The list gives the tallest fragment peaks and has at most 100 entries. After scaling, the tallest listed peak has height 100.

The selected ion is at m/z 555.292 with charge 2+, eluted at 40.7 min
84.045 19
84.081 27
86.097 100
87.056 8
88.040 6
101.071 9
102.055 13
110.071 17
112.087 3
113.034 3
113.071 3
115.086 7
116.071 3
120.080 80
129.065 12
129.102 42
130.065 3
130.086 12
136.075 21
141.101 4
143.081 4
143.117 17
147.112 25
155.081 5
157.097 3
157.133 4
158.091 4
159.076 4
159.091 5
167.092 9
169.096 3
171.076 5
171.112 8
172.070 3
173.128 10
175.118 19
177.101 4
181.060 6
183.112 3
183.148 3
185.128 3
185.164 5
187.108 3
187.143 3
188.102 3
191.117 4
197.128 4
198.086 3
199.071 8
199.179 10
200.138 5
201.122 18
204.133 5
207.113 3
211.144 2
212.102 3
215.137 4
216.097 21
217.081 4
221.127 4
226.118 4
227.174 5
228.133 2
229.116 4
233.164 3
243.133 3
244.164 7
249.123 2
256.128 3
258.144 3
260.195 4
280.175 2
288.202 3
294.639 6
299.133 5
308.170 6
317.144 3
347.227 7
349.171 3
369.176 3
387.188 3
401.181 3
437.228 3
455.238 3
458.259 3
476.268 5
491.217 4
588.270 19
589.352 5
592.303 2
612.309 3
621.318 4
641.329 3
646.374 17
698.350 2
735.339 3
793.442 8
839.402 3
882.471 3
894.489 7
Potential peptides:
1) TNTFGIESIK (very likely, 90%)
Formula: C49H80N12O17
Calculated mass: 1108.5764 Da
Matched intensity: 51%
Backbone bonds with an ion: 8 of 9
From protein: FAD/NAD(P)-binding domain-containing protein (PTTT1_LOCUS53041, A0A8J9TNT4)
Order not fixed by the main ion series: T1-N2
Peak annotations:
86.097  Imm-L/I
120.080  Imm-F
129.102  y1-18
84.081  Imm-K-17
147.112  y1
216.097  b2
84.045  Imm-E-18
646.374  y6
102.055  Imm-E
130.086  y1-17
793.442  y7
199.071  b2-17
87.056  Imm-N
347.227  y3
894.489  y8
589.352  y5
299.133  b3-18
476.268  y4
260.195  y2
317.144  b3
387.188  internal-GIES
198.086  b2-18
458.259  y4-18
188.102  a2

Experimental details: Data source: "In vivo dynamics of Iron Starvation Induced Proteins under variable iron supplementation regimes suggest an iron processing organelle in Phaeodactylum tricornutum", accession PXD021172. Organism(s): Phaeodactylum tricornutum. Recorded for this sample: material: cells. Digestion of the proteins employed trypsin. MS instrument: Q Exactive Plus.